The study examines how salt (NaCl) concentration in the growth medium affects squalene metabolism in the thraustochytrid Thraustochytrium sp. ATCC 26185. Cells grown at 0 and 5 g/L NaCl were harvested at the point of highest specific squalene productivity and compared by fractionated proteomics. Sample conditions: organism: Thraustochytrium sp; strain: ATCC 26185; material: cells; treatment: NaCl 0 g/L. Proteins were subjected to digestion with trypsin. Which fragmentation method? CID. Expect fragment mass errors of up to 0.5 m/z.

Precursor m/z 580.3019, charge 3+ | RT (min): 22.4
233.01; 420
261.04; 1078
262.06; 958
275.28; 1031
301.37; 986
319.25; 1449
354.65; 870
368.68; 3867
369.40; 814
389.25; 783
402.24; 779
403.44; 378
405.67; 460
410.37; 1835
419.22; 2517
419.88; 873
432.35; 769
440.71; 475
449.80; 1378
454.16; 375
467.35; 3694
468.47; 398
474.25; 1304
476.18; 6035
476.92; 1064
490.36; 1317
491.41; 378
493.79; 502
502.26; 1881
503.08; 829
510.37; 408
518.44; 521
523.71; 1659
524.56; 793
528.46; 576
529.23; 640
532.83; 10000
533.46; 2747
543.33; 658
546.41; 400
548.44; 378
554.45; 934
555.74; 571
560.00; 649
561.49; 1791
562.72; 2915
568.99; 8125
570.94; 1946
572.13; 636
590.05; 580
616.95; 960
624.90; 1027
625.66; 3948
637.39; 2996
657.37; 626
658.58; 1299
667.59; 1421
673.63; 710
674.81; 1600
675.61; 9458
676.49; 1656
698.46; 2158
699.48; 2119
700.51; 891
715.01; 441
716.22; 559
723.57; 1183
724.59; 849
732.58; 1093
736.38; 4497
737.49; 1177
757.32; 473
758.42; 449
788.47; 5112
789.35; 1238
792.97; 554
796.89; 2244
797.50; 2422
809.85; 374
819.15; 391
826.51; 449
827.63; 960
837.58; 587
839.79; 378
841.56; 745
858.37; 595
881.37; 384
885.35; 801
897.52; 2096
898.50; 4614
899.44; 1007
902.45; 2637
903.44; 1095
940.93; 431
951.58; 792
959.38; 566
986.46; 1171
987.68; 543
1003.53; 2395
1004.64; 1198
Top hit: HHQAYVTNLNATLEK
P(correct): 0.99
Elemental formula: C76H119N23O24
Precursor mass error: +2.3 ppm
Cleavages seen: 12 of 14
Measured neutral mass: 1737.884 Da
Assigned peaks: 532.83 (b(9)++), 675.61 (y(6) or b(12)++), 476.18 (b(8)++), 788.47 (y(7)), 736.38 (b(6)), 625.66 (b(11)++), 368.68 (b(6)++), 467.35 (b(8)-H2O++), 637.39 (b(5)), 902.45 (y(8)), 419.22 (b(7)++), 1003.53 (y(9)), 796.89 (b(14)++), 502.26 (y(9)++), 561.49 (y(5)), 319.25 (b(5)++), 490.36 (y(4)), 474.25 (b(4)), 789.35 (y(7) iso1), 1004.64 (y(9) iso1), 737.49 (b(6) iso1), 903.44 (y(8) iso1), 732.58 (b(13)++), 275.28 (b(2)), 951.58 (b(8)), 389.25 (y(3)), 657.37 (y(6)-H2O), 837.58 (b(7)), 590.05 (b(10)++), 491.41 (y(4) iso1)